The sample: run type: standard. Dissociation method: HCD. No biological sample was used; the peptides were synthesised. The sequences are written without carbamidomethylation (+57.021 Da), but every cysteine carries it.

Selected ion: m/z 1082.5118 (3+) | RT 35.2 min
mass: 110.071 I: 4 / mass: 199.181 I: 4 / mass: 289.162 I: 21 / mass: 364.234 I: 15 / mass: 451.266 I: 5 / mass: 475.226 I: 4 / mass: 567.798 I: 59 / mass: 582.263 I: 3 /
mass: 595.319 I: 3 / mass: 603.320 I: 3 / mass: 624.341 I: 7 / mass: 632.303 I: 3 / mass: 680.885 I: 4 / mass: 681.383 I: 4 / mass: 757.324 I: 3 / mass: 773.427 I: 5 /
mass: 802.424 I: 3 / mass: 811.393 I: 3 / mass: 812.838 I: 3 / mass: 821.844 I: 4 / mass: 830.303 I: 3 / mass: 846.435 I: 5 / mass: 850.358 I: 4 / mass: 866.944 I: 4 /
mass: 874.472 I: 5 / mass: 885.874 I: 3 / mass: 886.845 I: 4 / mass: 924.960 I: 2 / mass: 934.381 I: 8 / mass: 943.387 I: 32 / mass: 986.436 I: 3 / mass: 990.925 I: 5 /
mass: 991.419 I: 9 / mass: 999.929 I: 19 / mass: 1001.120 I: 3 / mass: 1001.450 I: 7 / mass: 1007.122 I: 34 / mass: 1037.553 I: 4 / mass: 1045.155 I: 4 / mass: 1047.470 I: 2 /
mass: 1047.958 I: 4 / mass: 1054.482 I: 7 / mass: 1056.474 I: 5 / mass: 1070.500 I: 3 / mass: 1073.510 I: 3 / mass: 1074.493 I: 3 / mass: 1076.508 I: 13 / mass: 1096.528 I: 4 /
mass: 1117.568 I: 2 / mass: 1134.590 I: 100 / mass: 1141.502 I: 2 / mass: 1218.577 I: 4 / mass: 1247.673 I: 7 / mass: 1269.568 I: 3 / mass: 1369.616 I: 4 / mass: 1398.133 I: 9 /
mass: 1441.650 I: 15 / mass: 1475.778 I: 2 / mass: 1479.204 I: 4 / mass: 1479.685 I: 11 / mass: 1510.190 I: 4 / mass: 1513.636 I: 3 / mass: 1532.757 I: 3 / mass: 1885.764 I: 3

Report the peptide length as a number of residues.
30 residues.

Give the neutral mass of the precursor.
By the relation M = (m/z − 1.00728) × 3, M is 3244.514 Da.

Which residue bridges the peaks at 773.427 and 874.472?
It works out to 101.045, which fits threonine (T) (residue mass 101.048).

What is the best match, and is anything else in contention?
LIHSGSSENESQEDEGADLIPYTGLKADNR
Confidence: 99%

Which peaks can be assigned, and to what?
imm. H 110.071
a2 199.181
y2 289.162
b3 364.234
b4 451.266
y4 475.226
y10++ 567.798
b6 595.319
y5 603.320
y11++ 624.341
y12++ 680.885
y12++ isotope 681.383
b14++ 757.324
y7 773.427
y15++ 802.424
b8 811.393
b15-H2O++ 812.838
b15++ 821.844
b16++ 850.358
y16++ 866.944
y8 874.472
b17++ 885.874
b18-H2O++ 934.381
b18++ 943.387
b19-H2O++ 990.925
b19-NH3++ 991.419
b19++ 999.929
y28+++ 1007.122
b20-H2O++ 1047.470
b20-NH3++ 1047.958
b10 1054.482
b20++ 1056.474
precursor-H2O+++ 1076.508
y20++ 1096.528
y10-NH3 1117.568
y10 1134.590
b11 1141.502
y11 1247.673
b12 1269.568
y25++ 1369.616
y26++ 1398.133
y27++ 1441.650
y13 1475.778
y28++ 1510.190
b14 1513.636
b18 1885.764